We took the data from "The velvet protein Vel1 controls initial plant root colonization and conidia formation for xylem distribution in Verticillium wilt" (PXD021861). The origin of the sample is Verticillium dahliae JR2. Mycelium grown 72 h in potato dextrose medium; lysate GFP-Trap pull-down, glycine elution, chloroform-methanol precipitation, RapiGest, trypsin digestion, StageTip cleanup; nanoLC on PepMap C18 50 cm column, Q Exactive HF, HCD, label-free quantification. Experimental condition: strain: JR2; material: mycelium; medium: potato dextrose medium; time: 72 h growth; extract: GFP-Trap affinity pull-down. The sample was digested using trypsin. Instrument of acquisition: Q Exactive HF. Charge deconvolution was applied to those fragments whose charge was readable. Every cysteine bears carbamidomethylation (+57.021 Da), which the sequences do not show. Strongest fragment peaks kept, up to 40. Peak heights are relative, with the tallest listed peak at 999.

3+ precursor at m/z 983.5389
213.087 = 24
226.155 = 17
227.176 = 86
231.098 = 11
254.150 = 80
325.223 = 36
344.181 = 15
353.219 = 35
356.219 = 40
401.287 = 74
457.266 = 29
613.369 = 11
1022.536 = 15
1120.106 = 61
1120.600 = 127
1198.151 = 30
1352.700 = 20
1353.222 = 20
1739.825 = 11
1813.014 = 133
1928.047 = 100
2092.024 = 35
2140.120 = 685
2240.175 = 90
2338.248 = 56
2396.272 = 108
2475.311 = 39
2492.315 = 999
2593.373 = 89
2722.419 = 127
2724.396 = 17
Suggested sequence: LIETPGVVPDDVFLQVLSPCRPDLIR [90%]
Modifications: only the fixed ones | Chemical formula: C133H218N34O39S | Theoretical neutral mass: 2947.5841 Da | Mass error: +3.6 ppm | Bond coverage: 11 of 25 | Observed mass: 2947.595 Da | Residues whose order the peaks leave open: P9-D10, V12-R21, P22-D23, L24-R26
Peaks accounted for: PD internal = 213.087, b_2 = 227.176, ET internal = 231.098, PGV internal = 254.150, IET internal = 344.181, PGVV internal = 353.219, b_3 = 356.219, y_3 = 401.287, b_4 = 457.266, y_5 = 613.369, y_19^2 = 1120.106, y_19^2 13C = 1120.600, y_21^2 = 1198.151, y_24-18^2 = 1352.700, y_24-17^2 = 1353.222, y_15 = 1813.014, y_16 = 1928.047, y_18 = 2140.120, y_20 = 2338.248, y_22-17 = 2475.311, y_22 = 2492.315, y_23 = 2593.373, y_24 = 2722.419